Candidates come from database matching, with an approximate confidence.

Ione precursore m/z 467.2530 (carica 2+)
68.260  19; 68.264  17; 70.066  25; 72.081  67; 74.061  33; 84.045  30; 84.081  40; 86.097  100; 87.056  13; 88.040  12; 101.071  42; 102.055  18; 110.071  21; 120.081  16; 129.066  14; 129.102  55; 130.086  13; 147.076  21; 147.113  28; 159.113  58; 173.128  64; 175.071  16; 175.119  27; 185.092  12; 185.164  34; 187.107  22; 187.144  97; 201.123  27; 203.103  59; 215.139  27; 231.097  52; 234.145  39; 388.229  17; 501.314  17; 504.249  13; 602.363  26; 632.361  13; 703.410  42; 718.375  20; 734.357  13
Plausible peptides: {"TETTLVNR": 0.99}
Molecular formula: C38H68N12O15
Calculated mass: 932.4927 Da
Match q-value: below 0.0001
Order not shown by the fragments: T1-E2, V6-N7
Explained peaks: 72.081 (immonium V) | 74.061 (a1) | 84.045 (immonium E-H2O) | 86.097 (immonium L/I) | 87.056 (immonium N) | 102.055 (immonium E) | 175.119 (y1) | 203.103 (a2) | 231.097 (b2) | 388.229 (y3) | 501.314 (y4) | 602.363 (y5) | 703.410 (y6)

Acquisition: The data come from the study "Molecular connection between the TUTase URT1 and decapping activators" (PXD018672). In terms of species, the sample is from Arabidopsis thaliana. Cleavage enzyme: trypsin.